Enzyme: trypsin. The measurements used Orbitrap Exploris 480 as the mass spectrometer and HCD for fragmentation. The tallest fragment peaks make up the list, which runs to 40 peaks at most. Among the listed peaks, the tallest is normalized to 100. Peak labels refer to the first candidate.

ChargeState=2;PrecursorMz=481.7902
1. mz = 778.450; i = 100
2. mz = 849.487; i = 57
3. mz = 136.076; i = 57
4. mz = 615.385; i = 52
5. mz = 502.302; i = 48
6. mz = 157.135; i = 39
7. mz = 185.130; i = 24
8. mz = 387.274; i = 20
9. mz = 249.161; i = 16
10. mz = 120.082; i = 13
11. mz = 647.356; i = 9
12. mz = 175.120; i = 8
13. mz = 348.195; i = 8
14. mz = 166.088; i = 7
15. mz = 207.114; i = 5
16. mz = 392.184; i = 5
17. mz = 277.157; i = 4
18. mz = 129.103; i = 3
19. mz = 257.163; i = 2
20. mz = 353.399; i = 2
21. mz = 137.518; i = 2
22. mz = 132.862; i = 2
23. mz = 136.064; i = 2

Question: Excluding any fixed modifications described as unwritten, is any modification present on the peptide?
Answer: None to report.

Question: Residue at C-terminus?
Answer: R, that is, arginine.

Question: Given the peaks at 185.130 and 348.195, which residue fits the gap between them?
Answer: The spacing of 163.065 matches tyrosine (Y), whose residue mass is 163.063.

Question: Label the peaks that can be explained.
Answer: 175.120 y1, 387.274 y3, 502.302 y4, 615.385 y5, 778.450 y6, 849.487 y7, 185.130 b2, 348.195 b3, 257.163 y2-NH3, 157.135 a2, 249.161 internal-YL-CO, 277.157 internal-YL, 392.184 internal-YLD, 136.076 imm Y

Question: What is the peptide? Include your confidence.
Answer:
#1 LAYLDIVR | 99%

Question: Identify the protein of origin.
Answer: Delta-aminolevulinic acid dehydratase (hemB, A0A6N7IM70, Desulfofundulus thermobenzoicus), residues 251 to 258 (not unique: other genes encoding it, 1).